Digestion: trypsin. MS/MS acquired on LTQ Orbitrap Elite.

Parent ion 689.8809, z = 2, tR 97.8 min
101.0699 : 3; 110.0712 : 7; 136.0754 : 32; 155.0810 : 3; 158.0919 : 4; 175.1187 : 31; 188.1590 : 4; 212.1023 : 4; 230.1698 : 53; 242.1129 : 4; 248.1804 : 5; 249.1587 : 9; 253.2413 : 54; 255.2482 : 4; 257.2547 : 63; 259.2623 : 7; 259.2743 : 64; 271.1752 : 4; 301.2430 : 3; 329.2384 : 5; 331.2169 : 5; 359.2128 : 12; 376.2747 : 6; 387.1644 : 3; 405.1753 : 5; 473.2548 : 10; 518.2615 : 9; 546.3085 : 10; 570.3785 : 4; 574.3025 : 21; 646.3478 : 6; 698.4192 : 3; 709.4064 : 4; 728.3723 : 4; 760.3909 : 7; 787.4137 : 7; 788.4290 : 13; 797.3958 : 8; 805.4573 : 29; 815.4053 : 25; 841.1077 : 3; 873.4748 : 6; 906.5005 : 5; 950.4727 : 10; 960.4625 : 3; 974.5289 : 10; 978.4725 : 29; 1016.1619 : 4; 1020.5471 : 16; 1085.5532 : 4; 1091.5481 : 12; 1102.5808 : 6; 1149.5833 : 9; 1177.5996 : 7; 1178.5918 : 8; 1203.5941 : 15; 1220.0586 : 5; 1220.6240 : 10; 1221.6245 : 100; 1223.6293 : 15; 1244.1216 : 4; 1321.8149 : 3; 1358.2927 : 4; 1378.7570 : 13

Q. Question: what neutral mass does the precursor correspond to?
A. In daltons, 1377.747, from (m/z − 1.00728) × 2.

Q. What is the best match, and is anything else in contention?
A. [+229.1629]-ENTPGSYLIR (prob. 99%)

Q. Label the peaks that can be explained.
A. 175.1187 y1, 805.4573 y7, 906.5005 y8, 1020.5471 y9, 359.2128 b1, 473.2548 b2, 574.3025 b3, 728.3723 b5, 815.4053 b6, 978.4725 b7, 1091.5481 b8, 158.0919 y1-NH3, 271.1752 y2-NH3, 788.4290 y7-NH3, 797.3958 b6-H2O, 960.4625 b7-H2O, 331.2169 a1, 546.3085 a3, 787.4137 a6, 950.4727 a7, 1378.7570 precursor, 242.1129 int(PGS), 405.1753 int(PGSY), 518.2615 int(PGSYL), 136.0754 immonium Y, 230.1698 whole tag

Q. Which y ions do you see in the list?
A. y1, y7, y8 and y9.

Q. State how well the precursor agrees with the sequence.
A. That is an error of +1.3 ppm, since the calculated m/z is 689.8800.

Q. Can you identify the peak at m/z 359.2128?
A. The identity of the m/z 359.2128 peak is b1: the first residue (E), charge 1+.